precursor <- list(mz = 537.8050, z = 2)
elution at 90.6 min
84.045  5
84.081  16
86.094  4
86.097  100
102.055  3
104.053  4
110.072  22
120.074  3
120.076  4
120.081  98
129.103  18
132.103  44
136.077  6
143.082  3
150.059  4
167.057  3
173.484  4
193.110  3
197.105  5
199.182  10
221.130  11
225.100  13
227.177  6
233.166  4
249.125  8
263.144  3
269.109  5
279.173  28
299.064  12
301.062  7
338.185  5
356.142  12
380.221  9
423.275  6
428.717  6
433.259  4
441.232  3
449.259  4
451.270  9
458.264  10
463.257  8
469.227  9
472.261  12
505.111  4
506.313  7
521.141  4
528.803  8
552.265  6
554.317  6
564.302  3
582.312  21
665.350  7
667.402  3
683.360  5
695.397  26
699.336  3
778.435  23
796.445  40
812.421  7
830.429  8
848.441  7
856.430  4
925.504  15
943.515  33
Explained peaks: 132.103 y1 | 279.173 y2 | 380.221 y3 | 848.441 y7 | 227.177 b2 | 451.270 b4 | 582.312 b5 | 695.397 b6 | 796.445 b7 | 943.515 b8 | 472.261 b8 2+ | 830.429 y7-H2O | 433.259 b4-H2O | 564.302 b5-H2O | 778.435 b7-H2O | 925.504 b8-H2O | 463.257 b8-H2O 2+ | 199.182 a2 | 423.275 a4 | 554.317 a5 | 667.402 a6 | 528.803 p-H2O 2+ | 197.105 internal-SH-CO | 221.130 internal-TF-CO | 225.100 internal-SH | 249.125 internal-TF | 269.109 internal-HM | 338.185 internal-LSH | 356.142 internal-SHM | 469.227 internal-LSHM | 86.097 immonium L/I | 104.053 immonium M | 110.072 immonium H | 120.081 immonium F
Best match: LLSHMITFL (confidence 0.99)
Precursor mass error: +1.0 ppm | Explained intensity: 78% | Bond coverage: 6 of 8 | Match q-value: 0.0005 | Protein: Phosphoinositide 3-kinase regulatory subunit 4 (PIK3R4, Q99570) | Location: 577-585 | Observed mass: 1073.595 Da

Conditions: In terms of species, the sample is from Homo sapiens. Experimental condition: run type: fraction series; strain: SK-N-MC expressing HLA-A*02:01; material: cells; health: Ewing sarcoma; treatment: interferon gamma; dose: 100 IU/mL; time: 24 h; extract: HLA class I peptides (bb7.2 immunoprecipitation); fraction: 10. No protease was added before measurement. Note that the data were acquired on Orbitrap Fusion with HCD fragmentation.